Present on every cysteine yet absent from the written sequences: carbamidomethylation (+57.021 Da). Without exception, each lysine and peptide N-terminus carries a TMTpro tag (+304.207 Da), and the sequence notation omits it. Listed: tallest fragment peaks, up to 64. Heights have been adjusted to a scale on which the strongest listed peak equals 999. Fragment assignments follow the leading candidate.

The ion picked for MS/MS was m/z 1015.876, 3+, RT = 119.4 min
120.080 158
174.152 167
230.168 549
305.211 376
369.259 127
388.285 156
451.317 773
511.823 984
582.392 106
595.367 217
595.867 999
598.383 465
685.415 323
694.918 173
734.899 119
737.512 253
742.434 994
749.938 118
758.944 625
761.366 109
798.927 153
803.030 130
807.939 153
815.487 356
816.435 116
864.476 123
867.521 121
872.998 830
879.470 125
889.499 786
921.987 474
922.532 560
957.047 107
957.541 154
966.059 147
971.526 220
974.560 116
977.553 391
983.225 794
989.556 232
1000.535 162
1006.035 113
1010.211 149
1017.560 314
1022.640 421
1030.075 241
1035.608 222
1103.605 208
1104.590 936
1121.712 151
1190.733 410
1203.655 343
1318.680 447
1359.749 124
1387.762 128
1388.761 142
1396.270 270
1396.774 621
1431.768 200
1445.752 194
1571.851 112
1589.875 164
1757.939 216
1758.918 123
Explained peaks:
120.080  imm. F
305.211  cleaved tag
369.259  b1++
451.317  y1
511.823  b4++
595.867  b6-H3PO4++
598.383  y2
685.415  y3
694.918  b8-H3PO4++
734.899  b8-H2O++
737.512  b1
742.434  y4
758.944  b9-H3PO4++
798.927  b9-H2O++
807.939  b9++
815.487  b10-H3PO4++
864.476  b10++
872.998  b11-H3PO4++
879.470  y13++
889.499  y5
921.987  b11++
922.532  b12-H3PO4++
966.059  b13-H3PO4++
971.526  b12++
983.225  precursor-H3PO4+++
1000.535  y6-NH3
1006.035  b13-H2O++
1010.211  precursor-NH3+++
1017.560  y6
1022.640  b4
1030.075  b14-H3PO4++
1103.605  b15-H3PO4++
1104.590  y7
1121.712  b5
1190.733  b6-H3PO4
1203.655  y8
1318.680  y9
1431.768  y10
1757.939  y13
Candidate: KLGDVS[Phospho]PTQIDVSQFGSFK 99%
Chemical formula: C116[13C]21H221N26[15N]6O42P; Calculated mass: 3044.6405 Da; Matched intensity: 76%; Cleavages seen: 14 of 18; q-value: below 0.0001; Source protein: Microtubule-associated protein 1B (MAP1B, P46821); Location: 1496-1514; Taxon: Homo sapiens

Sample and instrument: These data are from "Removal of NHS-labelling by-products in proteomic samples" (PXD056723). The study covers Homo sapiens and Bos taurus. Experimental condition: strain: Expi293; material: cell line tryptic peptides; treatment: pooled quench conditions; extract: phosphopeptide enriched (Zr IMAC); pooled channels: Tris, hydroxylamine, methylamine quench. Protein cleavage by trypsin. Acquisition details: instrument Orbitrap Ascend, fragmentation HCD.